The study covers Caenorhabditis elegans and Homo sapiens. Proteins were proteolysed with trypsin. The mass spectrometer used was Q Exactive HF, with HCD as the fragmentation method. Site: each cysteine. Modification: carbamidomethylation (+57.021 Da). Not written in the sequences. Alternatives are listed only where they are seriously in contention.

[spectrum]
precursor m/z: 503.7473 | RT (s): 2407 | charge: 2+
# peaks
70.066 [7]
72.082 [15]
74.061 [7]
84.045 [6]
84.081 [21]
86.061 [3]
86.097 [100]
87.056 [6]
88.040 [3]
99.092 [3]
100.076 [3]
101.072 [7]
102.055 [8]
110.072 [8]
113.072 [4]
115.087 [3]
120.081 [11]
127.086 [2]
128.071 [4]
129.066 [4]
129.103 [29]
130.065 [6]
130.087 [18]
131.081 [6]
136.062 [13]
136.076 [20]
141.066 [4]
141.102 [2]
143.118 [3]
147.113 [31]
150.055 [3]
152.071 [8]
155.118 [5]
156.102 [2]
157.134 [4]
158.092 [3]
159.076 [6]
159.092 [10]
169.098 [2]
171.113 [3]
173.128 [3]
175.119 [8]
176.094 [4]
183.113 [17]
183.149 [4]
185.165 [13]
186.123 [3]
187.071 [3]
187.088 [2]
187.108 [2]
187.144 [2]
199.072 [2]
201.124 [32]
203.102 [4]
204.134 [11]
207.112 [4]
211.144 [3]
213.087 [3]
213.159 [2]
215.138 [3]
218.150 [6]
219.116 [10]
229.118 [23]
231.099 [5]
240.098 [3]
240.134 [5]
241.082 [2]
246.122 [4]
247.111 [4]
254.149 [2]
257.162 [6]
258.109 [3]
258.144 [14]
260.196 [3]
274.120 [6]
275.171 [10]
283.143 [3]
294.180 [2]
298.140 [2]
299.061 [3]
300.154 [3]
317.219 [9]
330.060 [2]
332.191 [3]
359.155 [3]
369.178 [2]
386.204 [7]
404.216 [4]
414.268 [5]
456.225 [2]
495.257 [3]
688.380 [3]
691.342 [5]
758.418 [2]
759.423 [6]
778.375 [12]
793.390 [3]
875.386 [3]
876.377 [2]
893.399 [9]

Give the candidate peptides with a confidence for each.
LDSWTEQK
Confidence: 0.99
Competing matches: none in contention

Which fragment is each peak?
[(147.11, "y1"), (275.17, "y2"), (404.22, "y3"), (691.34, "y5"), (778.38, "y6"), (893.40, "y7"), (229.12, "b2"), (129.10, "y1-H2O"), (130.09, "y1-NH3"), (257.16, "y2-H2O"), (258.14, "y2-NH3"), (386.20, "y3-H2O"), (875.39, "y7-H2O"), (876.38, "y7-NH3"), (298.14, "b3-H2O"), (201.12, "a2"), (359.16, "int(TEQ)"), (74.06, "imm. T"), (84.05, "imm. E-H2O"), (84.08, "imm. K-NH3"), (86.10, "imm. L/I"), (88.04, "imm. D"), (101.07, "imm. Q"), (102.06, "imm. E"), (159.09, "imm. W")]

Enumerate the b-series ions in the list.
b2.

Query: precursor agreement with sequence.
A theoretical m/z of 503.7456 puts the error at +3.3 ppm.